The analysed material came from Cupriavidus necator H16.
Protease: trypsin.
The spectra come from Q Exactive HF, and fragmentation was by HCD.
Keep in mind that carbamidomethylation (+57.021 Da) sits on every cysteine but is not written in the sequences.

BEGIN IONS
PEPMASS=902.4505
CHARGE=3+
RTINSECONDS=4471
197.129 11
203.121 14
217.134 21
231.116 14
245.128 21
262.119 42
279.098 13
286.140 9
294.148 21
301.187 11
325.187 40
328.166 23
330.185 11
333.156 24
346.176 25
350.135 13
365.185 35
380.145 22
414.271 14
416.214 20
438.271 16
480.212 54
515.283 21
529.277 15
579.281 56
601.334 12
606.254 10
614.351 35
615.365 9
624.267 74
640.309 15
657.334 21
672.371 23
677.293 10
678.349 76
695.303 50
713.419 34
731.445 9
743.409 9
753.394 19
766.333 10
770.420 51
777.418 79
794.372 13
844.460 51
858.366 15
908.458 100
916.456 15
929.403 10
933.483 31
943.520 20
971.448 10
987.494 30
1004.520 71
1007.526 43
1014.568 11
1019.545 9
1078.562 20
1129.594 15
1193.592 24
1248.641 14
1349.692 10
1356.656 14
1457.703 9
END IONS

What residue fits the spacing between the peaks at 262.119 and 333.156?
The gap is 71.037, which matches alanine (A), residue mass 71.037.

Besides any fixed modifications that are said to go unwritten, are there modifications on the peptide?
Yes, report oxidation on M23.

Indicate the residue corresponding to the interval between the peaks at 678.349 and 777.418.
The spacing comes out at 99.069. That corresponds to valine (V), residue mass 99.068.

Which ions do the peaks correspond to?
294.15 y2 +M(+15.99)K | 365.19 y3 +A | 480.21 y4 +D | 579.28 y5 +V | 678.35 y6 +V | 777.42 y7 +V | 908.46 y8 +M | 1007.53 y9 +V | 1078.56 y10 +A | 1193.59 y11 +D | 1356.66 y12 +Y | 1457.70 y13 +T | 262.12 b2 +FN | 333.16 b3 +A | 529.28 b5 +PV | 657.33 b6 +Q | 770.42 b7 +I | 933.48 b8 +Y | 1004.52 b9 +A | 1248.64 b11 +PF | 1349.69 b12 +T | 301.19 y3-CH4SO | 416.21 y4-CH4SO | 515.28 y5-CH4SO | 614.35 y6-CH4SO | 713.42 y7-CH4SO | 844.46 y8-CH4SO | 1014.57 y10-CH4SO | 1129.59 y11-CH4SO | 794.37 y14-NH3^2 | 640.31 b6-NH3 | 753.39 b7-NH3 | 916.46 b8-NH3 | 987.49 b9-NH3 | 197.13 internal PV | 203.12 internal VM-CO | 217.13 internal PF-CO | 231.12 internal VM | 245.13 internal PF | 279.10 internal YD | 286.14 internal DAV | 325.19 internal PVQ | 328.17 internal PFT-H2O | 330.19 internal VMV | 346.18 internal PFT | 350.14 internal YDA | 380.15 internal TYD | 438.27 internal PVQI | 601.33 internal PVQIY | 624.27 internal PFTYD | 672.37 internal PVQIYA | 695.30 internal PFTYDA

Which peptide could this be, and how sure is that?
#1 FNAPVQIYAPFTYDAVMVVVDAM(+15.99)K: 99%

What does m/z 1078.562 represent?
Assignment for m/z 1078.562: y10, i.e. the last 10 residues (AVMVVVDAMK), charge 1+.